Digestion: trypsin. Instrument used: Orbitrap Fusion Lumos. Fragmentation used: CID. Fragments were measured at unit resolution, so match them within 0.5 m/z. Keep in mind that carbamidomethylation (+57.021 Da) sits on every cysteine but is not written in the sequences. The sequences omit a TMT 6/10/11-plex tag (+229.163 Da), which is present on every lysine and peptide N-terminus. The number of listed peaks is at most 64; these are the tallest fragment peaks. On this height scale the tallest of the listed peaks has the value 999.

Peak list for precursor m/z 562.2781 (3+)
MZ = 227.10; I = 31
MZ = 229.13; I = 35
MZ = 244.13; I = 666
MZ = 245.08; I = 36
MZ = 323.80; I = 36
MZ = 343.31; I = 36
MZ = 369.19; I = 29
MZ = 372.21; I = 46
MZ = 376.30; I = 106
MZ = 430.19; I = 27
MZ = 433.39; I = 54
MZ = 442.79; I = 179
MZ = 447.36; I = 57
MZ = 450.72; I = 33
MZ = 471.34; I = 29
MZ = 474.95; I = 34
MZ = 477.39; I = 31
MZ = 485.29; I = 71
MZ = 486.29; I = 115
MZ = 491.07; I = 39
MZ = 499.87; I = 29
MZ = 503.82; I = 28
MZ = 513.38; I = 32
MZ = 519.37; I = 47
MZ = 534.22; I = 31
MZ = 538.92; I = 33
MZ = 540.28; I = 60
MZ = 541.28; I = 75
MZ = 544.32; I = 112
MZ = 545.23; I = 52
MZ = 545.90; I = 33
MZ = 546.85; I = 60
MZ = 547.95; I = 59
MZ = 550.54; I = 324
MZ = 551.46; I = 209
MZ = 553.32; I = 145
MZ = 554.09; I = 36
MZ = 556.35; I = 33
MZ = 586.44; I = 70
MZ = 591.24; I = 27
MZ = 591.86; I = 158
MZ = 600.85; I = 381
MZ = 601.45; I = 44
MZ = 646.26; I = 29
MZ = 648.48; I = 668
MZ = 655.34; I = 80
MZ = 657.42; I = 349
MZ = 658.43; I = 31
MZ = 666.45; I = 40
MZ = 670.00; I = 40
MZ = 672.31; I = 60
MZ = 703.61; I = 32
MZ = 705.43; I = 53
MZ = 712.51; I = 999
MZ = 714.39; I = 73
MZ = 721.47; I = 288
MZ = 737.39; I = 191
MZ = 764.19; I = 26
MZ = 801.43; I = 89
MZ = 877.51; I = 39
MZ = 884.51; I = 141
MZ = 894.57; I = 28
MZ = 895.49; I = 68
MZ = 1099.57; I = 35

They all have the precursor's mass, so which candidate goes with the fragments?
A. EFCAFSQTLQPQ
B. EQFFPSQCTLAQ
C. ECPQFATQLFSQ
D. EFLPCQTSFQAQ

The answer is A.

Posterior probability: 99%
Fragment assignments:
227.10,y(2)-NH3
244.13,y(2)
372.21,y(3)
442.79,b(5)²⁺
485.29,y(4)
486.29,b(6)²⁺
550.54,b(7)²⁺
586.44,y(5)
591.86,b(8)-H2O²⁺
600.85,b(8)²⁺
648.48,b(9)-H2O²⁺
657.42,b(9)²⁺
666.45,b(3)
712.51,b(10)-H2O²⁺
714.39,y(6)
721.47,b(10)²⁺
737.39,b(4)
801.43,y(7)
884.51,b(5)
1099.57,b(7)